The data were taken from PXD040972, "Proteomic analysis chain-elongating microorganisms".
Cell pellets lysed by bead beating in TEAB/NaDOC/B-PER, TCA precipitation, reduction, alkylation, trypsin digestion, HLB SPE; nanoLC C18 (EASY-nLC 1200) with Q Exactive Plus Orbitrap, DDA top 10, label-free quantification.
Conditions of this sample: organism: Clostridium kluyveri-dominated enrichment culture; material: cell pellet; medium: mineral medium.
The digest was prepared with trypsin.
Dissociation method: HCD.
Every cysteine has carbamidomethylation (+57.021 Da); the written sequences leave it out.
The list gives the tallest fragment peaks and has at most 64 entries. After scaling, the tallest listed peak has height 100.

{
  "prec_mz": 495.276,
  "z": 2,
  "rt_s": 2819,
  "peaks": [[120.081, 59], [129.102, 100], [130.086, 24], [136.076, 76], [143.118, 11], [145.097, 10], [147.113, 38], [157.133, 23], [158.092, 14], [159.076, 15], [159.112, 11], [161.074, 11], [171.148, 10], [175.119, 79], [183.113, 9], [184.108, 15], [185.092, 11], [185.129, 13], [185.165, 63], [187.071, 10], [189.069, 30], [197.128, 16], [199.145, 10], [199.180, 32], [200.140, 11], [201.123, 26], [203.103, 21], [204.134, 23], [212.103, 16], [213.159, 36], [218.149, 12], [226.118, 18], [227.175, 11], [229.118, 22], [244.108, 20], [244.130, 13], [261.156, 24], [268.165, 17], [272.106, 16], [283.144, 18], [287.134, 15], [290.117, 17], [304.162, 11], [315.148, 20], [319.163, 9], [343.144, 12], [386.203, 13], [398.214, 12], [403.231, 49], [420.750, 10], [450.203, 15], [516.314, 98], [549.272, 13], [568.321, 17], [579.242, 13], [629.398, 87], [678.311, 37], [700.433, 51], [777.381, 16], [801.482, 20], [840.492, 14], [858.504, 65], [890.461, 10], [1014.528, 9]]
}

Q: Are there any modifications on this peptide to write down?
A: No modifications to list.

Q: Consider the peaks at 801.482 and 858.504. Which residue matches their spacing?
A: A gap of 57.022 fits glycine (G), residue mass 57.021.

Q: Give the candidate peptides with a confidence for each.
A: MGTALIVER
Est. probability: 0.99

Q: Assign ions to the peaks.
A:
158.092	y1-NH3
161.074	a2
175.119	y1
189.069	b2
272.106	b3-H2O
287.134	y2-NH3
290.117	b3
304.162	y2
343.144	b4-H2O
386.203	y3-NH3
403.231	y3
420.750	y8-H2O++
516.314	y4
629.398	y5
700.433	y6
801.482	y7
840.492	y8-H2O
858.504	y8

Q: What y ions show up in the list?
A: y1, y2, y3, y4, y5, y6, y7 and y8.

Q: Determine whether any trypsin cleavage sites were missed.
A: No.